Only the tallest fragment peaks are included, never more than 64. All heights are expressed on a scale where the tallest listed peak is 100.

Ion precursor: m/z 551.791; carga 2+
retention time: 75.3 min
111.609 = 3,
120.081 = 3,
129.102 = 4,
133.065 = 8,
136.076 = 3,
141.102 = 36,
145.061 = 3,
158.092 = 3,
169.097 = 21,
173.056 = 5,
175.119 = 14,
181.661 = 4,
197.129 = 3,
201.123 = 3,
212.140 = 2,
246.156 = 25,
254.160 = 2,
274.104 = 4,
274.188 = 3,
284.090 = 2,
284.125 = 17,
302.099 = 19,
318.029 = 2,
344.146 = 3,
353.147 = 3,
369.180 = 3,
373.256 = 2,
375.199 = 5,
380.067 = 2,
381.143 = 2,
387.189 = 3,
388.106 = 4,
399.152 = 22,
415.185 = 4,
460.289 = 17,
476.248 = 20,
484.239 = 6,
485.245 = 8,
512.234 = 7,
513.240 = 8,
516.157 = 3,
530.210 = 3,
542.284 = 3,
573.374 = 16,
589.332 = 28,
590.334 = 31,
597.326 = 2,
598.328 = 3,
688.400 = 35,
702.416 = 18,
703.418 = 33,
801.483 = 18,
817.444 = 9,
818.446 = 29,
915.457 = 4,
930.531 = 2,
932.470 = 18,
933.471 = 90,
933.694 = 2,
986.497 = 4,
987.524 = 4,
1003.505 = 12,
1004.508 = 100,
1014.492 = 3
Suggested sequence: N[Deamidated]GELDISVVR
P(correct): 0.98
Could also be: -
Share of listed intensity explained: 20%
Bond coverage: 8 of 9
Protein match: HTH-type transcriptional regulator Mce2R (mce2R, P9WMG5)
Position in protein: 93-102
Observed mass: 1101.567 Da
Order not shown by the fragments: N1-G2
What each peak is:
m/z 175.119: y1
m/z 274.188: y2
m/z 373.256: y3
m/z 460.289: y4
m/z 573.374: y5
m/z 688.400: y6
m/z 801.483: y7
m/z 930.531: y8
m/z 173.056: b2
m/z 302.099: b3
m/z 415.185: b4
m/z 530.210: b5
m/z 158.092: y1-17
m/z 284.090: b3-18
m/z 145.061: a2
m/z 274.104: a3
m/z 387.189: a4

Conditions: In terms of species, the sample is from Mycobacterium tuberculosis H37Rv. Protease for the digest: trypsin. Which instrument? Orbitrap Eclipse.